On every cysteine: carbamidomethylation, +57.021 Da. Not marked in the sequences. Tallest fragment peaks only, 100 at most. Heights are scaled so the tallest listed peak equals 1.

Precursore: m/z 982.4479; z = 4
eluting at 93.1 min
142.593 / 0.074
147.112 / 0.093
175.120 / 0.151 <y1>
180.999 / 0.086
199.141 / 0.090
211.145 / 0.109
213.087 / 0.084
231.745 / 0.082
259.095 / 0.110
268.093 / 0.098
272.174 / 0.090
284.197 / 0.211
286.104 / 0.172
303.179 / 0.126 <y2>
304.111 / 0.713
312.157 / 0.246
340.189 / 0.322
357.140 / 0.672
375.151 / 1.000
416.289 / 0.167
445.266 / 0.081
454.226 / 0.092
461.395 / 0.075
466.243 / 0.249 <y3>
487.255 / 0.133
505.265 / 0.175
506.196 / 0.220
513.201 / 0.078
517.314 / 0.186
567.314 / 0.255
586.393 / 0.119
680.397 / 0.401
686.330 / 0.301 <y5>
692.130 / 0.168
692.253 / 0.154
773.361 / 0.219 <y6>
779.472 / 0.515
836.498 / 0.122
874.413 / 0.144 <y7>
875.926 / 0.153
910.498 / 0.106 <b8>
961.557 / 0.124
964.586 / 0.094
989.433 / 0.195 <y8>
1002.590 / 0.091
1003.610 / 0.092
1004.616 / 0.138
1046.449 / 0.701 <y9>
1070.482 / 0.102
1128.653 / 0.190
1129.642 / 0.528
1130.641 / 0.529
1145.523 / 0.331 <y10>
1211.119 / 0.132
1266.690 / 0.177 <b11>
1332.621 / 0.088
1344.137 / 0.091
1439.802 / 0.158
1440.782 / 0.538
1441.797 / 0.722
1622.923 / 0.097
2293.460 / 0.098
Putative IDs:
1. TPEELRAIEQVYEEEYGSSLEDDVVGDTSGYYQR (0.90)
Modifications: none | Molecular formula: C169H252N42O66 | Monoisotopic mass: 3925.7654 Da | Error: -0.7 ppm | Explained intensity: 19% | Source protein: Annexin A5 (ANXA5, P81287) | Taxon: Bos taurus | Order taken from the database: T1-I8, E9-V11, Y12-V24, G30-Y31

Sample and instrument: In terms of species, the sample is from Bos taurus. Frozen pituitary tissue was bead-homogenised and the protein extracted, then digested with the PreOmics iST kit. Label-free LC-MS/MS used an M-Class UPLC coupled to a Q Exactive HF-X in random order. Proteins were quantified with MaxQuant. The sample: material: anterior pituitary; time: 21 weeks of age. The enzyme used for digestion was trypsin. Fragmentation by HCD.